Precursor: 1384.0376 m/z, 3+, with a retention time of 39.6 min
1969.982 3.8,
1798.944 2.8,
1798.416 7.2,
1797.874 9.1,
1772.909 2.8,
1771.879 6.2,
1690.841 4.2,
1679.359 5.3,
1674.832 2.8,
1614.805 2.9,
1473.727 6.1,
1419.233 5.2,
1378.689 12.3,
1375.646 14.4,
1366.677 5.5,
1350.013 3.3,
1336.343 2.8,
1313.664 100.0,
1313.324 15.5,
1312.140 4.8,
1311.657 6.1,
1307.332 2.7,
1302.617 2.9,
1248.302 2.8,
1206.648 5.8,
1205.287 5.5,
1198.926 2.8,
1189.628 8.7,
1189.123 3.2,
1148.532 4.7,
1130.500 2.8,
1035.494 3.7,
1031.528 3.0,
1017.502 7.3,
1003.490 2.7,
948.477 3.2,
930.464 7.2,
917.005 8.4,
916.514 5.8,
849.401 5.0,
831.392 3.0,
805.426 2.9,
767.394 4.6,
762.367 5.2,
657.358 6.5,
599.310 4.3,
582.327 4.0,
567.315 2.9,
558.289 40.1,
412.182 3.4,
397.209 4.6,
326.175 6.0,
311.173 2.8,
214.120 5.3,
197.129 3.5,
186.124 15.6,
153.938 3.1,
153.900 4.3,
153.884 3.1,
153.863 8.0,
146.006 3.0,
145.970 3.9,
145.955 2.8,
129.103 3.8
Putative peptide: NVPVEAGKEYEVTIEDMGKGGDGIARIDGFVVFVPNAEK (60%); another sequence or form (40%)
Observed mass: 4149.091 Da
Identified fragments: y5 (558.289), a2 (186.124), y34-NH3++ (1797.874), y11-NH3 (1189.628), y6 (657.358), y11 (1206.648), y17++ (916.514), b2 (214.120), int(PVEA) (397.209), int(PVEAGK) (582.327), y1-H2O (129.103), int(PNAE) (412.182), y23++ (1189.123), b3 (311.173)

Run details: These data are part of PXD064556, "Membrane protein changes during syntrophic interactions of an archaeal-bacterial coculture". The study's record names Nitratidesulfovibrio vulgaris str. Hildenborough and Methanococcus maripaludis S2. Experimental condition: treatment: monoculture; material: whole cells; medium: CCMA medium, anaerobic, 37 °C; time: stationary phase. Cleavage enzyme: trypsin. Acquisition details: instrument Orbitrap Exploris 480, fragmentation HCD.